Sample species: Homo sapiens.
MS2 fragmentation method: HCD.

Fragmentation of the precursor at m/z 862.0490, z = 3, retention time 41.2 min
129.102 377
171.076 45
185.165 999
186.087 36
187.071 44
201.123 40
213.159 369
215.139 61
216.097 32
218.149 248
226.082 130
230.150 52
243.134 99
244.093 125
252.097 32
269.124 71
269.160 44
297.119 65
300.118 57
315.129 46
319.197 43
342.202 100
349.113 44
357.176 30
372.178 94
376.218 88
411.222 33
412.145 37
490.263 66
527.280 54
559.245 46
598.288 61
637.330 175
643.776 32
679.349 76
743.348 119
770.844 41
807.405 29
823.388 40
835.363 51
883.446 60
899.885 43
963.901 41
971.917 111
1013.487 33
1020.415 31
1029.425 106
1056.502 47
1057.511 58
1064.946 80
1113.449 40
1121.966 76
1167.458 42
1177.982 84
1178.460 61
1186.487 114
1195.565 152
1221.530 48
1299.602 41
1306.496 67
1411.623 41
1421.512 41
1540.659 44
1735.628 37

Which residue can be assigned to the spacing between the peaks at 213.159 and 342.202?
The residue matching the gap of 129.043 is glutamate (E), residue mass 129.043.

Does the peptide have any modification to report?
No modification to report.

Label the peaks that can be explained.
218.149  y2 +KA
319.197  y3 +T
376.218  y4 +G
490.263  y5 +N
637.330  y6 +F
823.388  y8 +AD
1195.565  y11 +TRD
598.288  y11++
770.844  y14++ +ETD
835.363  y15++ +E
899.885  y16++ +E
971.917  y18++ +GS
1029.425  y19++ +D
1064.946  y20++ +A
1121.966  y21++ +N
1186.487  y22++ +E
213.159  b2 +VI
342.202  b3 +E
527.280  b5 +NA
201.123  y2-NH3
1020.415  y19-H2O++
1113.449  y21-NH3++
1177.982  y22-NH3++
185.165  a2
186.087  NA internal
187.071  AD internal
215.139  IE-CO internal
216.097  EN-CO internal
226.082  EN-H2O internal
230.150  TK internal
243.134  IE internal
244.093  EN internal
297.119  ENA-H2O internal
315.129  ENA internal
357.176  IEN internal

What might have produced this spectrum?
VIENADGSEEETDTRDADFNGTKA (very strong, 99%)

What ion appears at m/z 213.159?
The ion b2 accounts for m/z 213.159: the first 2 residues (VI), charge 1+.

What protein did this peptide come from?
Myosin-11 (MYH11, P35749), residues 1947 to 1970.